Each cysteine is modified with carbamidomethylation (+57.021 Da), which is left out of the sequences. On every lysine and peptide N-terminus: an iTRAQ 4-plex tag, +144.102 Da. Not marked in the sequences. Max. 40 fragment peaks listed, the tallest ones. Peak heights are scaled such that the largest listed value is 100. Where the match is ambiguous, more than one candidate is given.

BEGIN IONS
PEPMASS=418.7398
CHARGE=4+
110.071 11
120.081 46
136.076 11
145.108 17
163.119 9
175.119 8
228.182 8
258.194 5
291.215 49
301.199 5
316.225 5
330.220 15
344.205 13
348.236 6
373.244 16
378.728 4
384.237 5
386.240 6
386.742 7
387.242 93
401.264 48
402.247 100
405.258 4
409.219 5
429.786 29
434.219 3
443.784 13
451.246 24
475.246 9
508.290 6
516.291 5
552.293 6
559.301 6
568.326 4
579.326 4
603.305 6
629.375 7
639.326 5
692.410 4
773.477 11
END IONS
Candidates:
1. LKENLFSTCK (0.99)
Matched intensity: 64%
Bond coverage: 8 of 9
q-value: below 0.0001
Observed mass: 1670.930 Da
Fragment annotation: 402.247 (int KE); 387.242 (b(4)++); 291.215 (y(1)+); 120.081 (imm(F)); 451.246 (y(2)+); 145.108 (tag ion); 330.220 (b(3)++); 443.784 (b(5)++); 773.477 (b(4)+); 629.375 (int KENL); 552.293 (y(3)+); 516.291 (int KEN); 639.326 (y(4)+); 258.194 (b(1)+); 384.237 (int KE-H2O); 378.728 (b(4)-NH3++); 434.219 (y(2)-NH3+)

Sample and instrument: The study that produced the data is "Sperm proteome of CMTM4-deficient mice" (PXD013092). Organism of origin: Mus musculus. Experimental condition: material: sperm; itraq mix: Cmtm4 knockout and wild type. Enzymatic digestion was performed using trypsin. Instrument: Q Exactive.